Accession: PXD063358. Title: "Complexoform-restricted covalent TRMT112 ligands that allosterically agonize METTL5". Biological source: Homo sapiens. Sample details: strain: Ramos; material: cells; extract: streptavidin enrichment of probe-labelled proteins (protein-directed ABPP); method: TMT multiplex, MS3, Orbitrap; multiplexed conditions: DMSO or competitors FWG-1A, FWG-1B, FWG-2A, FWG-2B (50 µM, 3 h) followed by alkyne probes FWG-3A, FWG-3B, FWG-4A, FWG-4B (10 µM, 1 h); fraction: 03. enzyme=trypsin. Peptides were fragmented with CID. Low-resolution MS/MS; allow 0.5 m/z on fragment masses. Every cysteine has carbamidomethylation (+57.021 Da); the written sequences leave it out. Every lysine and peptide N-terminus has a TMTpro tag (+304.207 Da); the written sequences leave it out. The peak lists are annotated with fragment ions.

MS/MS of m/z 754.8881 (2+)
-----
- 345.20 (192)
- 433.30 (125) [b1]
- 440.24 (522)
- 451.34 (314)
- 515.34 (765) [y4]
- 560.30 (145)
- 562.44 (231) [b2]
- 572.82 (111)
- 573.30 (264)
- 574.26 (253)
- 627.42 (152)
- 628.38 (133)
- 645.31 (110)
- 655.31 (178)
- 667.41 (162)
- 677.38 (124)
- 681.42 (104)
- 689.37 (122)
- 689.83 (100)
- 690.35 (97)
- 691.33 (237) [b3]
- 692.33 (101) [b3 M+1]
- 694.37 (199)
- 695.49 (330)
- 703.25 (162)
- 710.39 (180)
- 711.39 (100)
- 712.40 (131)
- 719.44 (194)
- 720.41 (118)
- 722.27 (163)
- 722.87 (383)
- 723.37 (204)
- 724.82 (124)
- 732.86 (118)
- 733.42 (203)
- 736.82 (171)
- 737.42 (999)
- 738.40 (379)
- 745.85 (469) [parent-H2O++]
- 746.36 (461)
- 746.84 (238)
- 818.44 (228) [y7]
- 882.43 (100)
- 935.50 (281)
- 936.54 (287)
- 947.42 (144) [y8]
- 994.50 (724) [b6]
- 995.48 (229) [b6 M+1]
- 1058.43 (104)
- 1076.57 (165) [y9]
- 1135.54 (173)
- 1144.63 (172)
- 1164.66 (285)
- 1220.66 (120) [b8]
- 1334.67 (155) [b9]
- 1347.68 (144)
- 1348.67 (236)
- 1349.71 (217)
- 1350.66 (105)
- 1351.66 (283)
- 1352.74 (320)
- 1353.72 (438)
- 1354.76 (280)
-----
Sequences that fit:
#1 QEEGMDLINR	99%
Molecular formula: C56[13C]7H106N16[15N]2O22S | Precursor error: -0.6 ppm | Protein: PPP2R1A-PPP2R2A-interacting phosphatase regulator 1 (PABIR1, Q96E09) | Taxon: Homo sapiens | Measured neutral mass: 1507.762 Da | Stretches of unproven order: G4-D6